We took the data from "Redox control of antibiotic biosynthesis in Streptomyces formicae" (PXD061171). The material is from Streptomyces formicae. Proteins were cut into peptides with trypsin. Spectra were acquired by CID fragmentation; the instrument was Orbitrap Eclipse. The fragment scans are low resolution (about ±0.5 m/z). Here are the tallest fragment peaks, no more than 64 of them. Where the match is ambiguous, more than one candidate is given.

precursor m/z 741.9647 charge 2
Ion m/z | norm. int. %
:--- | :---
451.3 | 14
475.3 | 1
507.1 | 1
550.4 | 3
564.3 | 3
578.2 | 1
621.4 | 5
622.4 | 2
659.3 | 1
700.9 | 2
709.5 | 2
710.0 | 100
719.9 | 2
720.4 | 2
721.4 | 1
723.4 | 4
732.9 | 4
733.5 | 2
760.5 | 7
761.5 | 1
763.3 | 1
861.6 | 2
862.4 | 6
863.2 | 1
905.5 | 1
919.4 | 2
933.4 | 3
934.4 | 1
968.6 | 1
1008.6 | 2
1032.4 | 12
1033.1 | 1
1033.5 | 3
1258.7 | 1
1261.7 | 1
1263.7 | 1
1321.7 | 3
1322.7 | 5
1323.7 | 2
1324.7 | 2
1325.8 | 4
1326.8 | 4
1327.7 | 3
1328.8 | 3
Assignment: (tmtpro)-GLM(ox)TPVIK(tmtpro)
Confidence in the match: near certain
Next best: -
Intensity explained: 22%
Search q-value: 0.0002
Observed mass: 1481.915 Da
Residues whose order the peaks leave open: G1-M3, P5-V6
Ions assigned: y1 (451.3), b7 (1032.4), y4 (760.5), p-18^2 (732.9), b4 (723.4), y2 (564.3), y5 (861.6), b6 (919.4), y4 13C (761.5)